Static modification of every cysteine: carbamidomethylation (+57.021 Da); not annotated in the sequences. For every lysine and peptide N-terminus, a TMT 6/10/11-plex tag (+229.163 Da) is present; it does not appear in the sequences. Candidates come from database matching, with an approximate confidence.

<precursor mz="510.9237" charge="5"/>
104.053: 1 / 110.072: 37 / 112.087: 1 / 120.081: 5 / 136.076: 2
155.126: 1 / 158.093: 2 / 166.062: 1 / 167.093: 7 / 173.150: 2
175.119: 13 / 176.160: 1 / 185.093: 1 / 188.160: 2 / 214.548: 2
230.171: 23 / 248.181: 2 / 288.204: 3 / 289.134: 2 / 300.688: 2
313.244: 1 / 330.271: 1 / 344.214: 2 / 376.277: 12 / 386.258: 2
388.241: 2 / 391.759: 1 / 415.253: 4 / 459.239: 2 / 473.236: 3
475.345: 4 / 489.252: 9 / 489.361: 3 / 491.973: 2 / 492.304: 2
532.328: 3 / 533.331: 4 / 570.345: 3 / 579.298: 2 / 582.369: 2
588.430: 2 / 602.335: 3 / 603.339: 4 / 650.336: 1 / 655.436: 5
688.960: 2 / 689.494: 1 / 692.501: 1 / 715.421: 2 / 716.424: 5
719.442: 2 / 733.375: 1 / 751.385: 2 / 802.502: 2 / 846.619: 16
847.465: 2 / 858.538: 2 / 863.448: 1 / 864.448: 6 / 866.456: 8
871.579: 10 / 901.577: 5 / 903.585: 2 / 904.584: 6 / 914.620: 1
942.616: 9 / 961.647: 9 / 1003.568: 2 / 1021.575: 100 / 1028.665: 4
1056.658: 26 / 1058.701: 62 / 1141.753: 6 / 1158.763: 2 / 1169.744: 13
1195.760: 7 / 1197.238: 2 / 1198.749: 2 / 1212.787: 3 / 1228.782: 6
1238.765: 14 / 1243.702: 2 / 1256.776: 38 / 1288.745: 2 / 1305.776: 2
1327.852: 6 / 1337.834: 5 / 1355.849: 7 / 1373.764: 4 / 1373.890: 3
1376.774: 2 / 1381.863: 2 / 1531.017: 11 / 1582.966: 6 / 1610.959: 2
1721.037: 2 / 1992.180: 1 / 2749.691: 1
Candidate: NAVKANISVHPDKLK, very high
Molecular formula: C104[13C]16H204N26[15N]4O29
Theoretical neutral mass: 2549.5829 Da
Error: -0.3 ppm
Explained intensity: 51%
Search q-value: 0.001
From protein: General transcription factor 3C polypeptide 5 (GTF3C5, Q9Y5Q8)
Location: 267-281
Organism: Homo sapiens
Precursor neutral mass: 2549.582 Da
Explained peaks:
- y1, 376.277
- y2, 489.361
- y3, 846.619
- y4, 961.647
- y5, 1058.701
- y6, 1195.760
- y8, 1381.863
- b1, 344.214
- b2, 415.253
- b4, 871.579
- b5, 942.616
- b6, 1056.658
- b7, 1169.744
- b8, 1256.776
- b9, 1355.849
- b8-18, 1238.765
- b9-18, 1337.834
- a5, 914.620
- a6, 1028.665
- a7, 1141.753
- a8, 1228.782
- a9, 1327.852
- internal PDK, 570.345
- imm. H, 110.072
- tag ion, 230.171

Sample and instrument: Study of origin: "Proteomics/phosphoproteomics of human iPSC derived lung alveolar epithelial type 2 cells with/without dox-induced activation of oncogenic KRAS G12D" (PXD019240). Organism(s): Homo sapiens. Sample conditions: strain: iPSC line with NKX2-1 GFP and SFTPC tdTomato reporters; material: iPSC-derived alveolar epithelial type 2 cells; genotype: doxycycline-inducible KRAS G12D in AAVS1; extract: whole proteome; tmt mix: doxycycline vs vehicle. Digestion was done with trypsin. Run on Q Exactive HF-X. Where isotope peaks gave a fragment's charge, it was converted to its singly charged m/z.